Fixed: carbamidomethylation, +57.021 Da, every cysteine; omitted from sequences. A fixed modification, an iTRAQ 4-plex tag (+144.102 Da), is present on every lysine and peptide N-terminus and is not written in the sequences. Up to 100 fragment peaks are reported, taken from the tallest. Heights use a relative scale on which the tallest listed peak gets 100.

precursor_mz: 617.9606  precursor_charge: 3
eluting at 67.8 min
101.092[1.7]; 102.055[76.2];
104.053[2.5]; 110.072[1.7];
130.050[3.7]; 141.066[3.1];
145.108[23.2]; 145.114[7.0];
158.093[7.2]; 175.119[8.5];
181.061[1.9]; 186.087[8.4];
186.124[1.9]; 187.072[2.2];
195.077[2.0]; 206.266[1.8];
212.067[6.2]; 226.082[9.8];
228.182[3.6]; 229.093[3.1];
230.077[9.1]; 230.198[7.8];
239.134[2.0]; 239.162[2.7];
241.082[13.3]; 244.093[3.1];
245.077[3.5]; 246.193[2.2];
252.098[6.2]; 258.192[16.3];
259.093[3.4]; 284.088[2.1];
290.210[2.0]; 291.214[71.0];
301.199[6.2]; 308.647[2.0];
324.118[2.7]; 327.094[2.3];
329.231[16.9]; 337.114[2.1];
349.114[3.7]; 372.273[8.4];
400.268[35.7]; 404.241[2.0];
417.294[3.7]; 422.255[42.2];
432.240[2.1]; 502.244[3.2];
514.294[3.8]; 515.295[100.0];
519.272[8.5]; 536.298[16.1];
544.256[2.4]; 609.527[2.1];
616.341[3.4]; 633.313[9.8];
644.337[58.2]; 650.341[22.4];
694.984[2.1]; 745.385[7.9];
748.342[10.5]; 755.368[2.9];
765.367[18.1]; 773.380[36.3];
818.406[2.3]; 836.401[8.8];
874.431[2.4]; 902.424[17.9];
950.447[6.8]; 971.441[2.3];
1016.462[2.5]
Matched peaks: 515.295: b4 | 102.055: Imm-E | 291.214: y1 | 644.337: b5 | 422.255: y2 | 773.380: b6 | 400.268: b3 | 145.108: whole tag | 650.341: y4 | 765.367: y5 | 902.424: b7 | 329.231: b2 | 258.192: b1 | 536.298: y3 | 241.082: int(EE-H2O) | 748.342: y5-NH3 | 633.313: y4-NH3 | 226.082: int(EN-H2O) | 230.077: int(DN) | 836.401: y6 | 519.272: y3-NH3 | 372.273: a3 | 186.087: int(NA) | 745.385: a6 | 230.198: a1 | 158.093: int(NA-CO) | 950.447: y7 | 245.077: int(DE) | 259.093: int(EE) | 616.341: a5 | 244.093: int(EN) | 229.093: int(NN) | 755.368: b6-H2O | 104.053: Imm-M | 1016.462: b8 | 874.431: a7 | 187.072: int(AD)
Putative peptide: LAADEEENADNNMK
How sure: almost certain
Molecular formula: C69[13C]6H122N20[15N]2O30S; Mass error: +2.1 ppm; Explained intensity: 87%; Bond coverage: 13 of 13; Source protein: Transferrin receptor protein 1 (Tfrc, Q62351); Taxon: Mus musculus; Neutral mass: 1850.860 Da

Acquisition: Taxonomy: Mus musculus. Recorded for this sample: material: primary astrocytes; extract: singly phosphorylated peptides; fraction: 2. Cleavage enzyme: trypsin. The instrument was Q Exactive.